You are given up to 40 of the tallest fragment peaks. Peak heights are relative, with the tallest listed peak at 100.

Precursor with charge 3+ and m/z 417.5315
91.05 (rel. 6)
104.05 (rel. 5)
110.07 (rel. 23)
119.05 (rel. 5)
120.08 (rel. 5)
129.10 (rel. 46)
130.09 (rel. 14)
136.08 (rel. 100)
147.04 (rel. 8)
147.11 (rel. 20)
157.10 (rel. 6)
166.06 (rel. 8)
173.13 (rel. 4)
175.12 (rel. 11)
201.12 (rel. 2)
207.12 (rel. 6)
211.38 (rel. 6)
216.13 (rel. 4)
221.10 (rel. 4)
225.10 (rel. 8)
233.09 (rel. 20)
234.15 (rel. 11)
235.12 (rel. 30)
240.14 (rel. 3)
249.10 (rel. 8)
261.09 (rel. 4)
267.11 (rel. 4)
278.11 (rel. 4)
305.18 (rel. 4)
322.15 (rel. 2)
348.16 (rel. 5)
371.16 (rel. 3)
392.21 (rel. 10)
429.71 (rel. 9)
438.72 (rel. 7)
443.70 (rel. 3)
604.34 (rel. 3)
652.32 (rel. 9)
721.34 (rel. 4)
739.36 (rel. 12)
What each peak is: H immonium at 110.07; y1-H2O at 129.10; y1-NH3 at 130.09; Y immonium at 136.08; y1 at 147.11; int PH-CO at 207.12; y2-H2O at 216.13; int HS at 225.10; y2 at 234.15; int PH at 235.12; b2-NH3 at 261.09; b2 at 278.11; y3 at 305.18; y4 at 392.21; y8-H2O++ at 429.71; y8++ at 438.72; y6 at 652.32; y7 at 739.36
Peptide call: YNPHSPYSASK
Certainty: 99%
Mods: none | Elemental formula: C56H79N15O18 | Theoretical neutral mass: 1249.5728 Da | Cleavages seen: 8 of 10 | Neutral mass: 1249.573 Da | Order not fixed by the main ion series: Y1-N2, P6-Y7

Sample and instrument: Sample conditions: organism: human gut metagenome; material: feces. Peptides were generated by digestion with trypsin. Mass spectrometer: Q Exactive HF.